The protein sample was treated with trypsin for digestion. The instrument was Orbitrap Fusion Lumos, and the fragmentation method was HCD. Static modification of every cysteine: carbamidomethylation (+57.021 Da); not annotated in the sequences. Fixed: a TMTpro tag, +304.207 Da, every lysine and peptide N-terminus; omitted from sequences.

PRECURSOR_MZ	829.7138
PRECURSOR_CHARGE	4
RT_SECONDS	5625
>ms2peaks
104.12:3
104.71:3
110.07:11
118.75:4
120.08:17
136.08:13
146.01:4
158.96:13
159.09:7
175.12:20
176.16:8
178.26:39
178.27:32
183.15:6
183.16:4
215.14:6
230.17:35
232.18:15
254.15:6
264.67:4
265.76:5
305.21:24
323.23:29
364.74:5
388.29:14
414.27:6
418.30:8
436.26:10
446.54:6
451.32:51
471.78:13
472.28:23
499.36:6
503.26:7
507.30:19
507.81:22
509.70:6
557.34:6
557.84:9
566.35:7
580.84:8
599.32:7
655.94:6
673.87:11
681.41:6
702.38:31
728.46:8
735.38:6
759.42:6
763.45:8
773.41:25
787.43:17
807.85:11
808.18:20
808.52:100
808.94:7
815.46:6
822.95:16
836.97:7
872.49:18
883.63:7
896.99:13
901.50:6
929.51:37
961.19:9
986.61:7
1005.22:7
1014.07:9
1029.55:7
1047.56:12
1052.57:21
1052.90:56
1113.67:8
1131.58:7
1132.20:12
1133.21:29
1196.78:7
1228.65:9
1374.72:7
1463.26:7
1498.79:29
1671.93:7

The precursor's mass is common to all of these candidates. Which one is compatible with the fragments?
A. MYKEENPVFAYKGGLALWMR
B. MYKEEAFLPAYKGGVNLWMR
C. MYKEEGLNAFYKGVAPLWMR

C, i.e. MYKEEGLNAFYKGVAPLWMR.

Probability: 0.99
Identified fragments: 929.51 = y8, 702.38 = y5, 773.41 = y6, 305.21 = cleaved tag, 507.81 = b3-NH3 2+, 175.12 = y1, 507.30 = b3-H2O 2+, 872.49 = y7, 787.43 = b8 2+, 120.08 = immonium F, 822.95 = b9 2+, 136.08 = immonium Y, 673.87 = b6 2+, 436.26 = b1, 1014.07 = y15 2+, 580.84 = b4 2+, 1671.93 = y11, 599.32 = b2, 159.09 = immonium W, 815.46 = b13 3+, 681.41 = y9 2+